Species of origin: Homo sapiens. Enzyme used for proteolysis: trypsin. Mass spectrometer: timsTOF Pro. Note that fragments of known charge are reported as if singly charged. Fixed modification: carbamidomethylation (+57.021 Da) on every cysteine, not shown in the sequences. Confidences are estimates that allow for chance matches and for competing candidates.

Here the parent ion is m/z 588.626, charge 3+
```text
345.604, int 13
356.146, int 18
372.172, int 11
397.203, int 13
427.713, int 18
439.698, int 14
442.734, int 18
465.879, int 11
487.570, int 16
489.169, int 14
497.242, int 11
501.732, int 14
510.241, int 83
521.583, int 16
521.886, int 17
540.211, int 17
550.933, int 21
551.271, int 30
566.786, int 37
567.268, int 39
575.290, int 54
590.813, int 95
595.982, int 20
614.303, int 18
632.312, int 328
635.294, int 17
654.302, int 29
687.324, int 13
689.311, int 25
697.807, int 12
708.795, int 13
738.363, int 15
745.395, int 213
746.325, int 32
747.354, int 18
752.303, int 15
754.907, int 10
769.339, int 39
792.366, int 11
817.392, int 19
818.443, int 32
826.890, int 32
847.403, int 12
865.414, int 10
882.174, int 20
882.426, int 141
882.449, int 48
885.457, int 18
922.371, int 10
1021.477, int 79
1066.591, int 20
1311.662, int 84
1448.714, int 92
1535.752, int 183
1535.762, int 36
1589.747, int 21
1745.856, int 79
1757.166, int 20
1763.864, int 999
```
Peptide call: LN[Deamidated]SHMNALHLGSQANR, fairly confident
Theoretical neutral mass: 1762.8533 Da; Explained intensity: 77%; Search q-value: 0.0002; Protein: Glucose-6-phosphate 1-dehydrogenase (G6PD, P11413); Organism: Homo sapiens; Precursor neutral mass: 1762.856 Da
Fragment assignments: {"b9-NH3++": 501.732, "b9++": 510.241, "y15+++": 550.933, "y15+++ iso1": 551.271, "b10++": 566.786, "y5": 575.290, "y11++": 590.813, "y6-H2O": 614.303, "y6": 632.312, "b14++": 738.363, "y7": 745.395, "b7-NH3": 752.303, "b7": 769.339, "y15-NH3++": 817.392, "y8-NH3": 865.414, "b8": 882.426, "y8": 882.449, "y10": 1066.591, "y12": 1311.662, "y13": 1448.714, "y14": 1535.752, "b15": 1589.747, "precursor": 1763.864}